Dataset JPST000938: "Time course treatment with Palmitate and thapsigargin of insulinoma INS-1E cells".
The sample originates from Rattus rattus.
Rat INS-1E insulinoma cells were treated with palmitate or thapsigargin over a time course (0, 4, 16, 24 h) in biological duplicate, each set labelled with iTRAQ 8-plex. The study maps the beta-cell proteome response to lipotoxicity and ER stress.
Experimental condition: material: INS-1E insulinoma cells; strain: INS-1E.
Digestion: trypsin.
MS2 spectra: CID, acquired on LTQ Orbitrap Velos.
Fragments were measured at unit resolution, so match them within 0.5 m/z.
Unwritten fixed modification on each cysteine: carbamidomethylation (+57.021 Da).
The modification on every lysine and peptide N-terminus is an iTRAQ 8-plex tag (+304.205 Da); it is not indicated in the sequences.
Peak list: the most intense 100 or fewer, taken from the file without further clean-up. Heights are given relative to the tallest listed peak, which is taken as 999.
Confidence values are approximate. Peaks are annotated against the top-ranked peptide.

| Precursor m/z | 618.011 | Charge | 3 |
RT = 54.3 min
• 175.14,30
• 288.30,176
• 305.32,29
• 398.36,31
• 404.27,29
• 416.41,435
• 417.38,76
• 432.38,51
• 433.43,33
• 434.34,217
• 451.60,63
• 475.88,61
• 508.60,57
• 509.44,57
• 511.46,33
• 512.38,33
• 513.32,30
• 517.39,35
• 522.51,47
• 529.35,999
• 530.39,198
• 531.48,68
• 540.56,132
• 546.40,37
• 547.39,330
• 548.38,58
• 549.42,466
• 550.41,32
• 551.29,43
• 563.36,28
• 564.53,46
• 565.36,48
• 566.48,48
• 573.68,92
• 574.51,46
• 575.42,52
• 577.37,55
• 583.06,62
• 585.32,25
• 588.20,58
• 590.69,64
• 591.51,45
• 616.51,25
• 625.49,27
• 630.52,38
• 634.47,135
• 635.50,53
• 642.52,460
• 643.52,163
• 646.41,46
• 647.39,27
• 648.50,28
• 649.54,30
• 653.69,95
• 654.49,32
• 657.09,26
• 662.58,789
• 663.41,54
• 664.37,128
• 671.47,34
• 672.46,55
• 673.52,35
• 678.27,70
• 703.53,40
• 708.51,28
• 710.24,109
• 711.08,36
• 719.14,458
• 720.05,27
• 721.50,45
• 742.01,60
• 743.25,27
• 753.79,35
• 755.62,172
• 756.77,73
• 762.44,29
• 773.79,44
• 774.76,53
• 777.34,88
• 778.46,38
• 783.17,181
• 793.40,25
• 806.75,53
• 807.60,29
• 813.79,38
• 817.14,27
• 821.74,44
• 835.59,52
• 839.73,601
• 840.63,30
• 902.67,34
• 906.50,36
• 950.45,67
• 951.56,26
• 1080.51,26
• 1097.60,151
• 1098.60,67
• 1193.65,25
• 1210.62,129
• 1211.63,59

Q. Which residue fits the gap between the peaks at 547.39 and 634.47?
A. With a residue mass of 87.03, serine (S) matches the gap of 87.08.

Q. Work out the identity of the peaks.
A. y1 = 175.14, y2 = 288.30, y3 = 416.41, y4 = 529.35, y5 = 642.52, y6 = 755.62, y7 = 902.67, y9++ = 566.48, b1 = 434.34, b2 = 547.39, b3 = 634.47, b4 = 721.50, b5 = 835.59, b7 = 1097.60, b7++ = 549.42, b8 = 1210.62, b9++ = 662.58, b10++ = 719.14, b11++ = 783.17, b12++ = 839.73, y3-H2O = 398.36, y4-H2O = 511.46, y4-NH3 = 512.38, y5-NH3 = 625.49, b7-H2O++ = 540.56, y11++ or b9-H2O++ = 653.69, y12++ or b10-H2O++ = 710.24, y3 M+1 = 417.38, y4 M+1 = 530.39, b2 M+1 = 548.38, b3 M+1 = 635.50, y5 M+1 = 643.52, y6 M+1 = 756.77, b7 M+1 = 1098.60, b8 M+1 = 1211.63

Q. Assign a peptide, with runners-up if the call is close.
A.
1) ELSSNDM(ox)LLLQLR: 0.99